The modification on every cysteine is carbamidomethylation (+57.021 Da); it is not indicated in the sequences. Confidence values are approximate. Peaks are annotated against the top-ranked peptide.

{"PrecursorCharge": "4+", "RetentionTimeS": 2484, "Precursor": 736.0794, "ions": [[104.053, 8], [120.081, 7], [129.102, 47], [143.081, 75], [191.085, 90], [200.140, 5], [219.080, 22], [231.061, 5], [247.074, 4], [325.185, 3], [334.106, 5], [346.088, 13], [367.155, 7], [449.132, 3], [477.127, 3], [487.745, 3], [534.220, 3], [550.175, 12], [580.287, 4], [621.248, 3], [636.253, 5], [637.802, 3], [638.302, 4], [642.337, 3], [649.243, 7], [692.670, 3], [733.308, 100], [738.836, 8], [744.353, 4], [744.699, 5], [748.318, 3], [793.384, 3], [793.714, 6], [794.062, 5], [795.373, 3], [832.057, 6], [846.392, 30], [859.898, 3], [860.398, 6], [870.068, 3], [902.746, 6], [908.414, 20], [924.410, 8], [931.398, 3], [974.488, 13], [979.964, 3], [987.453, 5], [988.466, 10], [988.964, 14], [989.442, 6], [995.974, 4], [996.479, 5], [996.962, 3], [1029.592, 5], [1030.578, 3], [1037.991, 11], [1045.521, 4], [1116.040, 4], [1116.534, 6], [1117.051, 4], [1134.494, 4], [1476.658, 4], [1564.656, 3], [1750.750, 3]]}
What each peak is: 636.253 y5, 733.308 y6, 367.155 y6++, 846.392 y7, 974.488 y8, 487.745 y8++, 1045.521 y9, 580.287 y10++, 637.802 y11++, 1476.658 y13, 738.836 y13++, 795.373 y14++, 859.898 y15++, 924.410 y16++, 988.466 y17++, 1037.991 y18++, 1116.040 y20++, 744.353 y20+++, 793.384 y21+++, 870.068 y23+++, 908.414 y24+++, 219.080 b2, 334.106 b3, 449.132 b4, 979.964 y17-NH3++, 191.085 a2, 200.140 int AK, 231.061 int DD, 247.074 int MD, 346.088 int DDD, 477.127 int MDDD, 104.053 immonium M, 120.081 immonium F, 638.302 y11++ 13C, 793.714 y21+++ 13C, 988.964 y17++ 13C, 1116.534 y20++ 13C
Peptide call: SMDDDFGVVKEEISDDNAKLPCFN[Ammonia-loss]GR
Reliability: 70%
Other possibilities: other [30%]
Neutral mass: 2940.288 Da

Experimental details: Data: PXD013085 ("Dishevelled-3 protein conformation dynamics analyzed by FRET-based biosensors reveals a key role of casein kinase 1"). Species: Homo sapiens. Sample details: strain: HEK293; material: immunoprecipitated FLAG-DVL3 gel band from cells; genotype: FLAG-DVL3 overexpression; extract: in-gel trypsin/chymotrypsin digest, unenriched; method: nanoLC-MS/MS DDA HCD, 65 min gradient. Digested with trypsin. Fragmentation mode: HCD.